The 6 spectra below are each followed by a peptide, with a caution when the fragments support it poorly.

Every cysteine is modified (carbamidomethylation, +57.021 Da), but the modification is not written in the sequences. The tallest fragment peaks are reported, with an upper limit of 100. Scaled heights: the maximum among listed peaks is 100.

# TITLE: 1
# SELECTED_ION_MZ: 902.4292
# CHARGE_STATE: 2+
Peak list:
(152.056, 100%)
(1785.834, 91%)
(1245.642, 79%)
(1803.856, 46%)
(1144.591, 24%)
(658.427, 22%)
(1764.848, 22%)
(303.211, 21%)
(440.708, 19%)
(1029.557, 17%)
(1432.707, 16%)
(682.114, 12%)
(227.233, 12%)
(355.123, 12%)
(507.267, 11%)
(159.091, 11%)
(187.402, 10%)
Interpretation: EGADWTDQQDLELRK
Reliability: 90%
Elemental formula: C76H118N22O29
Share of listed intensity explained: 44%
Source protein: Probable methylcrotonoyl-CoA carboxylase beta chain, mitochondrial (mccc-2, P34385)
Residues: 538-552
Annotated peaks: 159.091 [Imm-W], 303.211 [y2], 355.123 [b4-H2O], 658.427 [y5], 1029.557 [y8], 1144.591 [y9], 1245.642 [y10], 1803.856 [precursor]

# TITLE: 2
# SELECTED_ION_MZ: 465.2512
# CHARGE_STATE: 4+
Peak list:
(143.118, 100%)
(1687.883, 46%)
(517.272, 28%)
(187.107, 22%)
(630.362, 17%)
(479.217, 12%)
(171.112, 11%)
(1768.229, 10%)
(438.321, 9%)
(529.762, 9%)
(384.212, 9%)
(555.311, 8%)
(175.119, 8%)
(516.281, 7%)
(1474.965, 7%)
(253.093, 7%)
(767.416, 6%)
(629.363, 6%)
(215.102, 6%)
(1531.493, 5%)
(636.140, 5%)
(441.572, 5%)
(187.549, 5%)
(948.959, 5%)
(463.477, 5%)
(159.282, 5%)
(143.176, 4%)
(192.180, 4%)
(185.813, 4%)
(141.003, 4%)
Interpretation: GLDVDHLVIEHIN[Deamidated]VQR
Reliability: 45%
Close rivals: GLDVDHLVIEHINVQ[Deamidated]R (prob. 40%); another sequence or form (prob. 15%)
Localization is not certain.
Source protein: Large ribosomal subunit protein uL22 (rpl-17, Q9BL19)
Residues: 108-123
Annotated peaks under the best match: 143.118 [a2], 171.112 [b2], 175.119 [y1], 187.107 [int(DV-CO)], 215.102 [int(DV)], 253.093 [int(DH)], 384.212 [y6(2+)], 517.272 [y4], 630.362 [y5], 767.416 [y6], 1687.883 [y14]

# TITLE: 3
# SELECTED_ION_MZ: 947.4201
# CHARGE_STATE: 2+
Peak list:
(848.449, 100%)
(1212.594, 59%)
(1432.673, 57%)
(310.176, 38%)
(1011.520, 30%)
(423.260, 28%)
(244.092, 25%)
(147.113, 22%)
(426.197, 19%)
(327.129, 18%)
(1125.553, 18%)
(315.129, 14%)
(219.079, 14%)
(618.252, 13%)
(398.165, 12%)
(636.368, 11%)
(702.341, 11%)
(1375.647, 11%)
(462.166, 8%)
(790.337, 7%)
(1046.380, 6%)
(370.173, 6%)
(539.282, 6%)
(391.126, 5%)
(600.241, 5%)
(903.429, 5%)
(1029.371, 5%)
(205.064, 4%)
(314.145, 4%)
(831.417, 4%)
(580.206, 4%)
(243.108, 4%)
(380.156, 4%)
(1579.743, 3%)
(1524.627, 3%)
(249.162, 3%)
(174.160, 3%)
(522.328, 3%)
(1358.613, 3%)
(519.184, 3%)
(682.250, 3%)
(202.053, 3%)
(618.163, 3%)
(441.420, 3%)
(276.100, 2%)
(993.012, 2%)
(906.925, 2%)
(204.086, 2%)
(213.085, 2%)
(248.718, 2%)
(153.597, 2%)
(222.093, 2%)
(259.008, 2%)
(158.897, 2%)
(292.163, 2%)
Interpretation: GAN[Deamidated]AM[Oxidation]GYSNYPDNVIYK
Reliability: 95%
Elemental formula: C83H120N20O29S
Share of listed intensity explained: 88%
Source protein: Pyruvate carboxylase 1 (pyc-1, O17732)
Residues: 641-657
Annotated peaks: 147.113 [y1], 205.064 [int(M[Oxidation]G)], 213.085 [int(PD)], 219.079 [int(AM[Oxidation])], 244.092 [b3], 276.100 [int(AM[Oxidation]G)], 292.163 [y2-H2O], 310.176 [y2], 315.129 [b4], 327.129 [int(PDN)], 391.126 [int(N[Deamidated]AM[Oxidation]G)], 398.165 [b5-CH4SO], 423.260 [y3], 426.197 [int(PDNV)], 462.166 [b5], 519.184 [b6], 522.328 [y4], 539.282 [int(PDNVI)], 618.252 [b7-CH4SO], 636.368 [y5], 682.250 [b7], 702.341 [int(PDNVIY)], 831.417 [y7-NH3], 848.449 [y7], 1011.520 [y8], 1029.371 [b10-NH3], 1046.380 [b10], 1125.553 [y9], 1212.594 [y10], 1358.613 [y11-NH3], 1375.647 [y11], 1432.673 [y12]

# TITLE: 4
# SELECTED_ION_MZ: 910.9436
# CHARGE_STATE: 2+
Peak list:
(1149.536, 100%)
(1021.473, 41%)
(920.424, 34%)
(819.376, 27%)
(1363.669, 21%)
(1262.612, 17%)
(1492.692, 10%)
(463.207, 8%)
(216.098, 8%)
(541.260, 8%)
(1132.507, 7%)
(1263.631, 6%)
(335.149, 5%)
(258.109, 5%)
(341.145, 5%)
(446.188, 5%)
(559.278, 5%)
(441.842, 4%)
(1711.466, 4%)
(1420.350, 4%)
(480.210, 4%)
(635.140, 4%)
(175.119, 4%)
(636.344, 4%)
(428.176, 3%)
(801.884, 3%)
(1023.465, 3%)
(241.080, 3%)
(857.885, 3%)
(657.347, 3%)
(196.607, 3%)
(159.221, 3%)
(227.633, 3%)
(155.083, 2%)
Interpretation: LSQETIQTTGS[Formyl]AIQCR
Reliability: 85%
Close rivals: another sequence or form (prob. 15%)
Elemental formula: C73H125N23O29S
Share of listed intensity explained: 84%
Source protein: Pyruvate carboxylase 1 (pyc-1, O17732)
Residues: 357-372
Annotated peaks: 175.119 [y1], 216.098 [int(SQ)], 258.109 [int(QE)], 335.149 [y2], 446.188 [int(SQET)], 463.207 [y3], 541.260 [b5-H2O], 559.278 [b5], 801.884 [y14-H2O(2+)], 819.376 [y7], 920.424 [y8], 1021.473 [y9], 1132.507 [y10-NH3], 1149.536 [y10], 1262.612 [y11], 1363.669 [y12], 1492.692 [y13]

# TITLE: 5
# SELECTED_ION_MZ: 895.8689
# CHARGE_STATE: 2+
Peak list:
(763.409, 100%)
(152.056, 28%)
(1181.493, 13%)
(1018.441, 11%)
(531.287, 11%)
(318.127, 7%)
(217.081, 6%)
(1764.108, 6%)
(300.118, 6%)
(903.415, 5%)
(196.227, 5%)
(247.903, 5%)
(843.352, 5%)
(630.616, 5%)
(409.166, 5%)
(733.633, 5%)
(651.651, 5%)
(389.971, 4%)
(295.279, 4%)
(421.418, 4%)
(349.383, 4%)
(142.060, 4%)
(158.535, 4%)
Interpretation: SETYEYDAS[Formyl]ADTPASR
Reliability: 35%
Close rivals: another sequence or form (prob. 65%)
Annotated peaks: 217.081 [b2], 300.118 [b3-H2O], 318.127 [b3], 531.287 [y5], 843.352 [y15-H2O(2+)], 903.415 [y9], 1018.441 [y10], 1181.493 [y11]

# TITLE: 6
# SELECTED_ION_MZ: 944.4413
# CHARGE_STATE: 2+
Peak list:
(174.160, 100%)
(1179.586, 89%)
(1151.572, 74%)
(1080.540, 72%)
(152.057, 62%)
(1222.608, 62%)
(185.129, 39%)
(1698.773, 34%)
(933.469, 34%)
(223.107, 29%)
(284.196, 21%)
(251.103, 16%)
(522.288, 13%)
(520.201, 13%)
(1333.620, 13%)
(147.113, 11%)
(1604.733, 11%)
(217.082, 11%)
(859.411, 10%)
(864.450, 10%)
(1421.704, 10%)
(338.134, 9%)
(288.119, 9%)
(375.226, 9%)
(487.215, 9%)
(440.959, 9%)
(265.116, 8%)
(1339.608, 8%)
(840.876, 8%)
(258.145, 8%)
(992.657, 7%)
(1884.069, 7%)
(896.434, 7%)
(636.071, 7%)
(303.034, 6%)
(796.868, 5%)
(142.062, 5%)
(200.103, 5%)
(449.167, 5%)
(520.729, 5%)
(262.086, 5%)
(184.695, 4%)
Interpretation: SYSEAQAAFGD[Dehydrated]GSLFVEK
Reliability: 55%
Close rivals: SYSEAQAAFGDGS[Dehydrated]LFVEK (prob. 35%); another sequence or form (prob. 10%)
Localization is not certain.
Source protein: Pyruvate carboxylase 1 (pyc-1, O17732)
Residues: 215-232
Annotated peaks under the best match: 147.113 [y1], 200.103 [int(AQ)], 217.082 [int(SE)], 223.107 [a2], 251.103 [b2], 258.145 [y2-H2O], 288.119 [int(SEA)], 338.134 [b3], 375.226 [y3], 449.167 [b4-H2O], 520.201 [b5-H2O], 522.288 [y4], 933.469 [y9], 1080.540 [y10], 1151.572 [y11], 1222.608 [y12], 1421.704 [y14]

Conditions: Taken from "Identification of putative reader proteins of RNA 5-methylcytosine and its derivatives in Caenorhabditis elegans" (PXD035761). Sampled organism(s): Caenorhabditis elegans. Enzymatic digestion was performed using trypsin. The instrument was Q Exactive. Fragment m/z values are singly charged equivalents where a charge could be assigned, and as recorded otherwise.